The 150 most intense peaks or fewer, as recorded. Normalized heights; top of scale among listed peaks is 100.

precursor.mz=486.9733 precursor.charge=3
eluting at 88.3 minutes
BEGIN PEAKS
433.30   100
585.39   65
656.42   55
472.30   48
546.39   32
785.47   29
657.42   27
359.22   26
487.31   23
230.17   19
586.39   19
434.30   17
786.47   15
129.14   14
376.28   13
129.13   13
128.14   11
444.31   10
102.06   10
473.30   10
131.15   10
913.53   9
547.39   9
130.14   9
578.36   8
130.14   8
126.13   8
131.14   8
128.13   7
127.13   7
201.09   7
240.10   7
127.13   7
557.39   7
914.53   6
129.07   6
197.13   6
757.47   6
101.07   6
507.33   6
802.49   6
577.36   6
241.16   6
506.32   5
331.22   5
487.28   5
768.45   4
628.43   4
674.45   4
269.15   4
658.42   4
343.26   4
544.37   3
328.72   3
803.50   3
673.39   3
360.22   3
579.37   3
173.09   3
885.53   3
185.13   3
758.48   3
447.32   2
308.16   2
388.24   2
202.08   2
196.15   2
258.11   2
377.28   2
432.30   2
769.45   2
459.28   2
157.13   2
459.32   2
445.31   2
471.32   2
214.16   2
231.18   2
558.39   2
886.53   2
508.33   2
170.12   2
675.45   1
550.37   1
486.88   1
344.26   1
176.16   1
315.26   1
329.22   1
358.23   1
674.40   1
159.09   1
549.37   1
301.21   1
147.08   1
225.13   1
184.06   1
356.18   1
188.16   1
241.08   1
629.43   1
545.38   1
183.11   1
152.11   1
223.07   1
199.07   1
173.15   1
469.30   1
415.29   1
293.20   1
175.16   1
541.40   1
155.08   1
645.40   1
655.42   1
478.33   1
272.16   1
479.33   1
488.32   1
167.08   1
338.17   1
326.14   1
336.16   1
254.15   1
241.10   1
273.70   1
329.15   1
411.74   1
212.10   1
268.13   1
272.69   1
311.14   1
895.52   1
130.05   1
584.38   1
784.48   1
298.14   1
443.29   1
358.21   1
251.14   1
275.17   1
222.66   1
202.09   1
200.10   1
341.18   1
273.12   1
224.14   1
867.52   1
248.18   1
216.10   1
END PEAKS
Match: [TMT6plex]-EILAEQLGK[TMT6plex] (confidence 0.99)
Modified residues: a TMT 6/10/11-plex tag on the N-terminus and a TMT 6/10/11-plex tag on K9; Molecular formula: C60[13C]8H117N13[15N]2O19; Precursor mass error: +8.3 ppm; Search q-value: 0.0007; Source protein: FAD-dependent pyridine nucleotide-disulphide oxidoreductase (Dhaf_0851, B8FX28); Protein positions: 397-405; Neutral mass: 1457.898 Da; Stretches of unproven order: none
Peak labels: 376.28 is y1, 433.30 is y2, 546.39 is y3, 273.70 is y3 2+, 674.45 is y4, 359.22 is b1, 472.30 is b2, 585.39 is b3, 656.42 is b4, 785.47 is b5, 913.53 is b6, 415.29 is y2-H2O, 895.52 is b6-H2O, 331.22 is a1, 444.31 is a2, 557.39 is a3, 628.43 is a4, 757.47 is a5, 885.53 is a6, 157.13 is int LA-CO, 173.09 is int AE-CO, 185.13 is int LA, 201.09 is int AE, 240.10 is int EQ-H2O, 258.11 is int EQ, 311.14 is int AEQ-H2O, 329.15 is int AEQ, 101.07 is Imm-Q, 102.06 is Imm-E, 230.17 is tag ion, 126.13 is reporter, 127.13 is reporter, 127.13 is reporter, 128.13 is reporter, 128.14 is reporter, 129.13 is reporter, 129.14 is reporter, 130.14 is reporter, 130.14 is reporter, 131.14 is reporter, 131.15 is reporter, 202.09 is int AE M+1, 231.18 is tag ion M+1, 241.10 is int EQ-H2O M+1, 360.22 is b1 M+1, 377.28 is y1 M+1, 434.30 is y2 M+1, 445.31 is a2 M+1, 473.30 is b2 M+1, 547.39 is y3 M+1, 558.39 is a3 M+1, 586.39 is b3 M+1, 629.43 is a4 M+1, 657.42 is b4 M+1, 658.42 is b4 M+2, 675.45 is y4 M+1, 758.48 is a5 M+1, 786.47 is b5 M+1, 886.53 is a6 M+1, 914.53 is b6 M+1

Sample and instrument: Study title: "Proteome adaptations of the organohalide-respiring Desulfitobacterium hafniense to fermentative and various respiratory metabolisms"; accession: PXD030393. organism=Desulfitobacterium hafniense DCB-2. Enzyme: trypsin. The spectra come from Orbitrap Fusion Lumos, and fragmentation was by HCD.